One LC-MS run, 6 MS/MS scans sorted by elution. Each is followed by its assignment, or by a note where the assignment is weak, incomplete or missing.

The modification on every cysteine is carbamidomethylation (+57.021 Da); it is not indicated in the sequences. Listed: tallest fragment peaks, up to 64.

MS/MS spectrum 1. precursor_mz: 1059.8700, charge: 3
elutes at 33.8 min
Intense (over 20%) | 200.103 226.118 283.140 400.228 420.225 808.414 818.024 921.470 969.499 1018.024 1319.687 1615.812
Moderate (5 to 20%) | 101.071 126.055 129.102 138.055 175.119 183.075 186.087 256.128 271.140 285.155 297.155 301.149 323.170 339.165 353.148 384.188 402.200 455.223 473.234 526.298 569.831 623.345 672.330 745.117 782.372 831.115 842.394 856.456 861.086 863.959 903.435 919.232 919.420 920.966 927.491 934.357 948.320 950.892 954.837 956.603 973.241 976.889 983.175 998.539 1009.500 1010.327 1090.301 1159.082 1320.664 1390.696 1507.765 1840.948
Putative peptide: AQTTAQASTPGQPPPQPQAPSHAAGQSALPQR as its M+1 isotope, probability 90%
Fragment ions:
1018.024 y20 2+
969.499 y19 2+
400.228 y3
808.414 y16 2+
1319.687 y13
921.470 y18 2+ 13C
1615.812 y16
200.103 b2
283.140 b3-H2O
420.225 y8-NH3 2+
226.118 internal-QP
301.149 b3
384.188 b4-H2O
175.119 y1
920.966 y18 2+
455.223 b5-H2O
402.200 b4
927.491 y9
473.234 b5
323.170 internal-QPP
297.155 internal-PQA
101.071 immonium Q
256.128 internal-TPG
998.539 y10
1159.082 y23 2+
1390.696 y14
856.456 y8
183.075 b2-NH3
271.140 internal-AQA
672.330 b7
842.394 b9-H2O
1840.948 y18
1009.500 y20-NH3 2+
186.087 internal-GQ

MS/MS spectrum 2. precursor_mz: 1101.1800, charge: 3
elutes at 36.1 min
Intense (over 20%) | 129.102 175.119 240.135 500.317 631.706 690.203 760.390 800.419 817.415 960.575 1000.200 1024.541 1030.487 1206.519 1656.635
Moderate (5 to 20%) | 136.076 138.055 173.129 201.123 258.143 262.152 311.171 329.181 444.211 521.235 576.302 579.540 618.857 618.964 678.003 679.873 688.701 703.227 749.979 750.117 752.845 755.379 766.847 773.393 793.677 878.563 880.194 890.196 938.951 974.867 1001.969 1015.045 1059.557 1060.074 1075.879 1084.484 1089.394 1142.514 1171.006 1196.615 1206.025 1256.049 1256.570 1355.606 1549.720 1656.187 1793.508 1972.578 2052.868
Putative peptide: EKADFTVVAGDEGSSTTGGSSEENKGPSGSAVSR as its M+1 isotope, probability 90%
Fragment ions:
817.415 y9
760.390 y8
240.135 b2-H2O
1206.519 y26 2+ 13C
175.119 y1
444.211 b4
1059.557 y11
1355.606 y29 2+
1084.484 y23 2+
311.171 b3-H2O
773.393 b7-H2O
329.181 b3
938.951 y20-H2O 2+
1206.025 y26 2+
576.302 y6
262.152 y2
258.143 b2

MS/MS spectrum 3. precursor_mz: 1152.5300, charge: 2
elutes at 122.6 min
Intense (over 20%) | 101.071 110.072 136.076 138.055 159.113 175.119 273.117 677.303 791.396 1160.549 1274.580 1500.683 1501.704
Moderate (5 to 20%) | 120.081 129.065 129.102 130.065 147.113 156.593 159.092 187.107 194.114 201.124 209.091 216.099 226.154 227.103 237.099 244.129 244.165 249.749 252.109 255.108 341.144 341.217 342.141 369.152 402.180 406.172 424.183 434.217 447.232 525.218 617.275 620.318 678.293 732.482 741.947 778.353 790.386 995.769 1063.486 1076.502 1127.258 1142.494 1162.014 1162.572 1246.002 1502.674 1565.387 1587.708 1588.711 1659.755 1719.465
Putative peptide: SVGSQWASPENPCLINECVR as its M+1 isotope, probability 85%
Fragment ions:
1160.549 y9
1500.683 y12
677.303 y5
175.119 y1
159.113 a2
101.071 immonium Q
1274.580 y10
791.396 y6 13C
273.117 internal-GSQ
1588.711 y13 13C
434.217 y3
244.129 b3
1587.708 y13
187.107 b2
159.092 immonium W
255.108 internal-GSQ-H2O
341.144 internal-PEN
790.386 y6
1063.486 y8
341.217 internal-LIN

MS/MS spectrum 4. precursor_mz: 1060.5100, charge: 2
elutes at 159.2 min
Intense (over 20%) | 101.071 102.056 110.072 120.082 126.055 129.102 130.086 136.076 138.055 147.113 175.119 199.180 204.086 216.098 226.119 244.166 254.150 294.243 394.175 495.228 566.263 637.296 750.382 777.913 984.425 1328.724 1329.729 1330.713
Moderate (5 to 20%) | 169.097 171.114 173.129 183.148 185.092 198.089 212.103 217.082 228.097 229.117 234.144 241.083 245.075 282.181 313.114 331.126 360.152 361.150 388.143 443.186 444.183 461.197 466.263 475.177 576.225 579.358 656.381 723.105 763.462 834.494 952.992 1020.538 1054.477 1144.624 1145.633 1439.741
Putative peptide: TSGSQDSQ(+0.98)PSPLALLAATCSK, probability 80%; alternatively TSGSQDSQPSPLALLAATCSK as its M+1 isotope, probability 15%
Deamidation and a 13C precursor both add about 1 Da.
Fragment ions (top candidate):
1329.729 y13 13C
129.102 y1-H2O
1328.724 y13
101.071 immonium Q
637.296 y6
566.263 y5
750.382 y7
147.113 y1
394.175 y3
130.086 y1-NH3
443.186 b5-H2O
576.225 b6
234.144 y2
466.263 internal-PSPLA
331.126 internal-SQD
282.181 internal-PLA
313.114 internal-SQD-H2O
461.197 b5
228.097 b3-H2O
388.143 internal-GSQD
360.152 internal-SGSQ
1439.741 y14-H2O

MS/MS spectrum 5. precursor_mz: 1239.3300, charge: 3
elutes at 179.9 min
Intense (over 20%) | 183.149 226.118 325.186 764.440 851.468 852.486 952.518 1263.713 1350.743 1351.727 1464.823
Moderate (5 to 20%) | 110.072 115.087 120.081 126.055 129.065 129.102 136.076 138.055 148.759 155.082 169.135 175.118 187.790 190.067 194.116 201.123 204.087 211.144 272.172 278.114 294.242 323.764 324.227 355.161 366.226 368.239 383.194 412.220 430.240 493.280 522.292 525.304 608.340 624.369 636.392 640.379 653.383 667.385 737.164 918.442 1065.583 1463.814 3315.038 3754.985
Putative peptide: EVTPILAQTQSSGPQTSTTPQVLSPTITSPPNALPR as its M+1 isotope, probability 90%
Fragment ions:
226.118 internal-PQ
764.440 y7
1263.713 y12
1350.743 y13
952.518 y9
325.186 internal-PQV
851.468 y8
183.149 internal-PI-CO
1464.823 y14 13C
852.486 b8
272.172 y2
1463.814 y14
175.118 y1
653.383 b6
211.144 internal-PI
522.292 b5-H2O
201.123 a2
324.227 internal-PIL
624.369 internal-PILAQT
525.304 internal-PQVLS
667.385 y6
155.082 internal-GP
383.194 internal-TSPP

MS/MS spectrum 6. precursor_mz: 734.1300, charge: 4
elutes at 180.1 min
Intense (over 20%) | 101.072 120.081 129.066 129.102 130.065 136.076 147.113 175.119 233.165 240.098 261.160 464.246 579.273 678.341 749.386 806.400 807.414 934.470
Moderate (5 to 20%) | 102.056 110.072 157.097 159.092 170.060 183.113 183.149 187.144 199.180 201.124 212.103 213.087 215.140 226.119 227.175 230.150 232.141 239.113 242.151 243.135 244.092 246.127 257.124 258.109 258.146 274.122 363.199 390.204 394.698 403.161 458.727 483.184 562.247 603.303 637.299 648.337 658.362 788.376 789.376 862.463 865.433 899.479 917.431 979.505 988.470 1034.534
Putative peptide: FLEQQN(+0.98)QVLQTKWELLQQVDTSTR, probability 35%; alternatively FLEQQNQ(+0.98)VLQTKWELLQQVDTSTR, probability 20%; alternatively FLEQQ(+0.98)NQVLQTKWELLQQVDTSTR, probability 15%; alternatively FLEQ(+0.98)QNQVLQTKWELLQQVDTSTR, probability 15%
Too few site-determining ions to place the modification firmly.
Fragment ions (top candidate):
579.273 y5
120.081 immonium F
678.341 y6
464.246 y4
806.400 y7
101.072 immonium Q
233.165 a2
175.119 y1
240.098 internal-EQ-H2O
261.160 b2
159.092 immonium W
102.056 immonium E
789.376 y7-NH3
363.199 y3
917.431 y8-NH3
242.151 internal-LQ
390.204 b3
257.124 internal-QQ
458.727 y8-H2O 2+
244.092 internal-QN(+0.98)
230.150 internal-TK
227.175 internal-LL
258.109 internal-EQ
199.180 internal-LL-CO
988.470 b8
215.140 internal-LE-CO
243.135 internal-LE
562.247 y5-NH3
394.698 y7-H2O 2+

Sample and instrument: The sample analysed here came from Homo sapiens. Conditions of this sample: material: peripheral blood mononuclear cells; treatment: inflammatory stimulation; extract: nuclear proteins; method: Q Exactive LC-MS/MS. Proteins were proteolysed with trypsin. Fragmentation technique: HCD.